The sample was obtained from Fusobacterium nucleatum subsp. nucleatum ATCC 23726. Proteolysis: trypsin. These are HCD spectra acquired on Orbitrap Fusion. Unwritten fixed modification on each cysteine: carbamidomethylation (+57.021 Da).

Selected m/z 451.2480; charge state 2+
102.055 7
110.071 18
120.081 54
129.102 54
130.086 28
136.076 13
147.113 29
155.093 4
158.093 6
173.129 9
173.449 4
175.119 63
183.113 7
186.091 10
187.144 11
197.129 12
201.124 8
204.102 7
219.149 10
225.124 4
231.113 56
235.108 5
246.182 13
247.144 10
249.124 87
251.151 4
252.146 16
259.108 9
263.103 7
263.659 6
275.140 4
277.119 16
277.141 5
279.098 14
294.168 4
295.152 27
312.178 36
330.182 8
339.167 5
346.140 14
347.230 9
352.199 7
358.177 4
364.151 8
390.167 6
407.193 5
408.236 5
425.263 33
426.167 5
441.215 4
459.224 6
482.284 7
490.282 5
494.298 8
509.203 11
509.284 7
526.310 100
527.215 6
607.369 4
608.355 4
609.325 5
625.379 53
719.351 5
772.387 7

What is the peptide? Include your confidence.
EFVTIHR
Estimated confidence: high, 99%
Not ruled out: none

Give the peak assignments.
175.119: y1
312.178: y2
425.263: y3
526.310: y4
263.659: y4++
625.379: y5
277.119: b2
158.093: y1-NH3
294.168: y2-H2O
295.152: y2-NH3
408.236: y3-NH3
509.284: y4-NH3
607.369: y5-H2O
608.355: y5-NH3
259.108: b2-H2O
358.177: b3-H2O
459.224: b4-H2O
102.055: a1
249.124: a2
173.129: internal-VT-CO
183.113: internal-VT-H2O
201.124: internal-VT
219.149: internal-FV-CO
247.144: internal-FV
251.151: internal-IH
352.199: internal-TIH
110.071: imm(H)
120.081: imm(F)
Probable second peptide in the scan: KYDFTVK (2+, m/z 450.75): y1 147.113, y2 246.182, y3 347.230, b3 407.193, y4 494.298, y5 609.325, y6 772.387